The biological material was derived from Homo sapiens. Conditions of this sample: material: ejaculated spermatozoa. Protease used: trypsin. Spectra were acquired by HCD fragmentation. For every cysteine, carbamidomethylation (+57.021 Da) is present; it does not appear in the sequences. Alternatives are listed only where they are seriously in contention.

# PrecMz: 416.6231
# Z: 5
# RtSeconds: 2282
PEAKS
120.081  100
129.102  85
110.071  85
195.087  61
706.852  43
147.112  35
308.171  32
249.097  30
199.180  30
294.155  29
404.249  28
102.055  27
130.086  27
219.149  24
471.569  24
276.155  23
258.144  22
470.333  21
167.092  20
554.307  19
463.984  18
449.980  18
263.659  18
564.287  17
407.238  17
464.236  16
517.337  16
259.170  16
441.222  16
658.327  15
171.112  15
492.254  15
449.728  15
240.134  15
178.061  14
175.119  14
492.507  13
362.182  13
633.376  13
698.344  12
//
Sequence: LLGHVFPSTHTENELKEK (high, 90%)
Precursor mass error: -0.3 ppm | Explained intensity: 74% | Bond coverage: 7 of 17 | Precursor neutral mass: 2078.079 Da
Fragment matches: 120.081 Imm-F; 129.102 y1-H2O; 110.071 Imm-H; 195.087 GH internal; 706.852 y12++; 147.112 y1; 308.171 LGH internal; 199.180 a2; 294.155 GHV internal; 404.249 y3; 102.055 Imm-E; 130.086 y1-NH3; 471.569 y12+++; 276.155 y2; 258.144 y2-H2O; 167.092 GH-CO internal; 564.287 y9++; 407.238 LGHV internal; 517.337 y4; 259.170 y4++; 441.222 GHVF internal; 658.327 y11++; 171.112 LG internal; 698.344 y12-NH3++